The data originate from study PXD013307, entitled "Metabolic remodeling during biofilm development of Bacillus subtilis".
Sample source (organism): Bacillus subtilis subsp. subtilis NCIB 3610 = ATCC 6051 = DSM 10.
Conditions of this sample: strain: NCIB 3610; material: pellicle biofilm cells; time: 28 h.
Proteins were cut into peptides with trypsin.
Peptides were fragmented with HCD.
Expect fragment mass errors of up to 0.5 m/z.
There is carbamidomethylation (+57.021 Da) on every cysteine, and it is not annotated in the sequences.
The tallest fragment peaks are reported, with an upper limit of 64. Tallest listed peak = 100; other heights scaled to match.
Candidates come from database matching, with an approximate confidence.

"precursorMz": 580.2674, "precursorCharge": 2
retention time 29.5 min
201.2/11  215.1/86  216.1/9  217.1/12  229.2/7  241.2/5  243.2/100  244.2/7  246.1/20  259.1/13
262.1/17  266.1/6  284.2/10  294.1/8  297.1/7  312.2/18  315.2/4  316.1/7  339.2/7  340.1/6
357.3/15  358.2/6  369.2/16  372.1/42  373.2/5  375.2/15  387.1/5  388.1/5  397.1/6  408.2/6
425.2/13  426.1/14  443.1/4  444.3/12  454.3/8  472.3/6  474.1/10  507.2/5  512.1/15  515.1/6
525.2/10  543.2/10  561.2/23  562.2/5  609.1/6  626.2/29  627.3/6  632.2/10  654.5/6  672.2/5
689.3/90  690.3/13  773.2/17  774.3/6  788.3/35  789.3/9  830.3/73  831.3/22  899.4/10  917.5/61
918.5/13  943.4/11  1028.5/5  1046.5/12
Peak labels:
262.1: y2
425.2: y3
512.1: y4
626.2: y5
773.2: y6
830.3: y7
943.4: y8
472.3: y8 2+
217.1: b2
387.1: b4
408.2: y3-NH3
609.1: y5-NH3
312.2: b3-H2O
369.2: b4-H2O
627.3: y5 isotope
774.3: y6 isotope
831.3: y7 isotope
Call: ESIGFNSYDK
Conf.: very strong, 99%
Other possibilities: -
Mods: none
Molecular formula: C51H74N12O19
Precursor error: +0.8 ppm
Bond coverage: 7 of 9
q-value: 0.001
From protein: Putative lipoprotein YvcA (yvcA, O06965)
Residues: 105-114
Protein's organism: Bacillus subtilis
Measured neutral mass: 1158.520 Da
Order not shown by the fragments: E1-S2, D9-K10